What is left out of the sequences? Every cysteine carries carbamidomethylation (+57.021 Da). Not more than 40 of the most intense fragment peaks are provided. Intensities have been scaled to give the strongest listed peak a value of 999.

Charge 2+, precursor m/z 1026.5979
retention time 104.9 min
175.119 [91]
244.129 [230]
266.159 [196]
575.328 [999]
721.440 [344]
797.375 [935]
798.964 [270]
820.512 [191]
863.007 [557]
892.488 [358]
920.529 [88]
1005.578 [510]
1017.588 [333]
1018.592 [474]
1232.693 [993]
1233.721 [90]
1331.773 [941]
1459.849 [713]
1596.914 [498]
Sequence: IVDKHKVNILYTAPTAIR
Confidence: 99%
Modified residues: none; Chemical formula: C94H158N26O25; Precursor error: -3.8 ppm; Explained intensity: 83%; Bonds covered: 9 of 17; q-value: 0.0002; Taxon: Pseudomonas putida; Precursor neutral mass: 2051.181 Da; Order taken from the database: I1-V2, N8-I9, Y11-I17
Fragment annotation:
- y1, 175.12
- internal-DK, 244.13
- internal-KH, 266.16
- b5-H2O, 575.33
- b6, 721.44
- y14 2+, 798.96
- b7, 820.51
- y15 2+, 863.01
- y8, 892.49
- y16 2+, 920.53
- y9, 1005.58
- parent-H2O 2+, 1017.59
- y11, 1232.69
- y12, 1331.77
- y13, 1459.85
- y14, 1596.91

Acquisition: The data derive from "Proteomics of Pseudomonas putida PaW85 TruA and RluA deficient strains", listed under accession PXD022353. The sample originates from Pseudomonas putida KT2440. Cells grown in M9 glucose + casamino acids to mid-log (OD580 ~1.0); whole-cell proteome trypsin digested; label-free LC-MS/MS on Agilent 1200 nanoLC with LTQ Orbitrap XL; MaxQuant/Perseus quantification. Digestion of the proteins employed trypsin. Source instrument: LTQ Orbitrap XL.